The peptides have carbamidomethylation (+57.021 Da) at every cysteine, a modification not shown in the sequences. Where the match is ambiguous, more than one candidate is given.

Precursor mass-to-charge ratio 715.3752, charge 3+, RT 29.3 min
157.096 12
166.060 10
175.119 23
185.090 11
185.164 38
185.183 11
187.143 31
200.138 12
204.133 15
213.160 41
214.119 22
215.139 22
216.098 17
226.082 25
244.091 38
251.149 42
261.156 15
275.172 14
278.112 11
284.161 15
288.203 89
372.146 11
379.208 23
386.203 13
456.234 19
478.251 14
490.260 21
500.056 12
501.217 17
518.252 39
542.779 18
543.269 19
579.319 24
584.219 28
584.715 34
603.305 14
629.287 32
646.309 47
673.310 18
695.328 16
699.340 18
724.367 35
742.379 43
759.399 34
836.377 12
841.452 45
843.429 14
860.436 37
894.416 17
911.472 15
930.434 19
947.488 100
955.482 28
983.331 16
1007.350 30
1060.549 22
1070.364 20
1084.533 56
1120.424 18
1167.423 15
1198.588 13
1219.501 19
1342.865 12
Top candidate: LHQLSYVNELSTLQNEQK
Match confidence: 99%
Next best: -
Modifications: none; Molecular formula: C93H150N26O32; Calculated monoisotopic mass: 2143.0909 Da; Precursor error: +6.0 ppm; Share of listed intensity explained: 56%; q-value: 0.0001; Measured neutral mass: 2143.104 Da; Order taken from the database: L1-H2, L4-S5, N15-E16, Q17-K18
Labelled peaks: [(275.172, "y_2"), (518.252, "y_4"), (646.309, "y_5"), (759.399, "y_6"), (860.436, "y_7"), (947.488, "y_8"), (1060.549, "y_9"), (251.149, "b_2"), (379.208, "b_3"), (579.319, "b_5"), (742.379, "b_6"), (841.452, "b_7"), (955.482, "b_8"), (478.251, "b_8^2"), (1084.533, "b_9"), (542.779, "b_9^2"), (386.203, "y_3-H2O"), (501.217, "y_4-NH3"), (629.287, "y_5-NH3"), (843.429, "y_7-NH3"), (930.434, "y_8-NH3"), (724.367, "b_6-H2O"), (187.143, "int. TL-CO"), (214.119, "int. VN"), (215.139, "int. TL"), (216.098, "int. NE-CO"), (226.082, "int. NE-H2O"), (244.091, "int. NE"), (372.146, "int. QNE")]

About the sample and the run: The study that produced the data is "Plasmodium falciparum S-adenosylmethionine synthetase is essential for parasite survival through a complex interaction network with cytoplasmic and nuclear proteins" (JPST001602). Sample details: organism: Plasmodium falciparum; strain: NF54; extract: streptavidin pull-down of biotinylated proteins; method: nanoLC-MS/MS Orbitrap Exploris 480 DDA positive mode. Digestion: trypsin. For these spectra the fragmentation method was HCD.